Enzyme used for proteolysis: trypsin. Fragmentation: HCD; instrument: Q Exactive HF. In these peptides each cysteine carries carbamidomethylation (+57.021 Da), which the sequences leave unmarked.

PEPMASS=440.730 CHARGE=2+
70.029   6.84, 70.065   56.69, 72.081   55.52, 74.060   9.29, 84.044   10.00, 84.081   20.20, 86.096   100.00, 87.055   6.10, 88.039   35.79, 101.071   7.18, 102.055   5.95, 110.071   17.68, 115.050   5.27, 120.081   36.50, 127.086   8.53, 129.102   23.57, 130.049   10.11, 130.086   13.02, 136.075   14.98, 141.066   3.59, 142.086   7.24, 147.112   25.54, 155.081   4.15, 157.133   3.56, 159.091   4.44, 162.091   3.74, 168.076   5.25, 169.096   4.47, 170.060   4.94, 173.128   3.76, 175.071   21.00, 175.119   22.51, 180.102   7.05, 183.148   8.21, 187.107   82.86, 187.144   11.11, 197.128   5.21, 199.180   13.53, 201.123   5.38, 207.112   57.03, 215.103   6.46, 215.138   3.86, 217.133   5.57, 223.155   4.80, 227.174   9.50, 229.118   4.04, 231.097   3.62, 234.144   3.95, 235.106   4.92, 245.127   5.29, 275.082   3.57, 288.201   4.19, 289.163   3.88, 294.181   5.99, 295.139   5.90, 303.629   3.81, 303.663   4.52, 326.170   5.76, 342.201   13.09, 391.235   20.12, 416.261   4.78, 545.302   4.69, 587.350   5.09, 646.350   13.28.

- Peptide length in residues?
  7 residues.

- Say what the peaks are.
  - y_1+, 175.119
- y_2+, 288.201
- y_3+, 416.261
- y_4+, 545.302
- y_5+, 646.350
- b_2+, 235.106
- a_2+, 207.112
- T immonium, 74.060
- E-H2O immonium, 84.044
- L/I immonium, 86.096
- Q immonium, 101.071
- E immonium, 102.055
- F immonium, 120.081

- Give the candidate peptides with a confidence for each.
  SFTEQLR
Match confidence: secure
Could also be: none in contention

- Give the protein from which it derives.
  Protein argonaute-2 (AGO2, Q9UKV8, Homo sapiens), residues 469 to 475.

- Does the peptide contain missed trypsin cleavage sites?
  No missed sites.